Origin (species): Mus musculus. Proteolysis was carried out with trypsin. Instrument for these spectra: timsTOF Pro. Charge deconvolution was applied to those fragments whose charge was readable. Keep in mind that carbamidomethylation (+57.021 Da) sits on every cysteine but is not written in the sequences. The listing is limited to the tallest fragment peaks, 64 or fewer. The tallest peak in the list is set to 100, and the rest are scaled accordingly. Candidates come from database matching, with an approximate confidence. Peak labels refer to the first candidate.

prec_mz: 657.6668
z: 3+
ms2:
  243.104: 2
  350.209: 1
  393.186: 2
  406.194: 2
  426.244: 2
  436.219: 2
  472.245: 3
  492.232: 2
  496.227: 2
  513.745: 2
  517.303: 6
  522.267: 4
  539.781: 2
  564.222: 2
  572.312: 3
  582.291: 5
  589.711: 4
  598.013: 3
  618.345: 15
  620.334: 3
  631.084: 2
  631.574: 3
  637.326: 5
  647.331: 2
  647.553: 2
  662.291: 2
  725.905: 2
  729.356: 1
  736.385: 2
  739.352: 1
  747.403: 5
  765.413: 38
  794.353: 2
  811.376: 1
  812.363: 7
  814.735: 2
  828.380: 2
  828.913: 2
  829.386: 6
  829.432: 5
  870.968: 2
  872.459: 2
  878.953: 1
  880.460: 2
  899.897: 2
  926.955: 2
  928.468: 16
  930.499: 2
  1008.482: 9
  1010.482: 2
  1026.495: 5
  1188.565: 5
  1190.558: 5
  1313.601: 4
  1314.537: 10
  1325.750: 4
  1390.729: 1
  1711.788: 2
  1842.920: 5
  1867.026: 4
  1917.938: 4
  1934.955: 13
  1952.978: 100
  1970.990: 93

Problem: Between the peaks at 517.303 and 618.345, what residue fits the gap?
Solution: For a gap of 101.042, the match is threonine (T), with residue mass 101.048.

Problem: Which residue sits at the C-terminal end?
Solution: Lysine, K.

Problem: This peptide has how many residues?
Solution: The peptide is 16 residues long.

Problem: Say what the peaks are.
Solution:
mz,ion
517.303,y5
618.345,y6
765.413,y7
928.468,y8
1390.729,y11
828.913,y13++
1842.920,y15
829.386,b7
522.267,b8++
1711.788,b14
747.403,y7-H2O
811.376,b7-H2O
812.363,b7-NH3
406.194,b7-H2O++
1026.495,b8-NH3
513.745,b8-NH3++
1188.565,b9-H2O
1970.990,precursor

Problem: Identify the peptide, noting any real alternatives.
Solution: QSVEHFTK[hydroxyisobutyryl]YFTEAGLK 0.90

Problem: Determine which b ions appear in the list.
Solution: b7, b8 and b14.

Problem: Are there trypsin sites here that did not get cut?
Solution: None.

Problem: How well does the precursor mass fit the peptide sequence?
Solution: Using the theoretical m/z of 657.6668, one obtains an error of 0.0 ppm.